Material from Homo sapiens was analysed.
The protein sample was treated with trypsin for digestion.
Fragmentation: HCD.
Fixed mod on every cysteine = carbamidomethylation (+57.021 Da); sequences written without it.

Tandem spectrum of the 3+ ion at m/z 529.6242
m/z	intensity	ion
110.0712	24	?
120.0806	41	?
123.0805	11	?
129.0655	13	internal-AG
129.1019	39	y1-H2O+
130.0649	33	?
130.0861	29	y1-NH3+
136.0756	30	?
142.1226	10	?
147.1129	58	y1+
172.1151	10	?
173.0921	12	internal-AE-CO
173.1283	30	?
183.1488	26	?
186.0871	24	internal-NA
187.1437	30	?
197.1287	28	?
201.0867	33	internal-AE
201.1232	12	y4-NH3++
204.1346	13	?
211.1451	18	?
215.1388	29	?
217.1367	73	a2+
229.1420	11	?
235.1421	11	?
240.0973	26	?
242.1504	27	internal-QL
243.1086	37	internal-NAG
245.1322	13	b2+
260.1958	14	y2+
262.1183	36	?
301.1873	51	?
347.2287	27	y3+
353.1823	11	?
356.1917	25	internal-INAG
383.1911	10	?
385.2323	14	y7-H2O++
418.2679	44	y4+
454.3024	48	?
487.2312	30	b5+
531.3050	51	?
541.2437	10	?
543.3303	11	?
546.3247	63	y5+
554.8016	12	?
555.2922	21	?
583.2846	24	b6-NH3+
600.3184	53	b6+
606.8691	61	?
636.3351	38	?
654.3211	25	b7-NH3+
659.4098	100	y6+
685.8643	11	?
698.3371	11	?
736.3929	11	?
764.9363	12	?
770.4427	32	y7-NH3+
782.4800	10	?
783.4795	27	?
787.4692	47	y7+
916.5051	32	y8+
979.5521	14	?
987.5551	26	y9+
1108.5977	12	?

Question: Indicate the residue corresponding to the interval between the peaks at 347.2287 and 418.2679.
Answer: Observed 71.0392, residue mass 71.0371, matched to alanine (A).

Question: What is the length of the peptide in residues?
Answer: 15 amino acid residues.

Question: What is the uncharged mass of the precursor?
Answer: Neutral mass = 3 × (m/z − 1.00728) = 1585.851 Da.

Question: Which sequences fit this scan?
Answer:
1) MINAGLAEQLQASLK (99%)

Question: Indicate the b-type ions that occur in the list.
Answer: b2, b5 and b6.

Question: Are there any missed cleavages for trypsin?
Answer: The peptide contains none.

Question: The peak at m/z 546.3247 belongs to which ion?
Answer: m/z 546.3247 is labelled y5+, which refers to the last 5 residues (QASLK), charge 1+.

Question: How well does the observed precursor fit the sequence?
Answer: The calculated m/z equals 529.6239; accordingly, the error equals +0.6 ppm.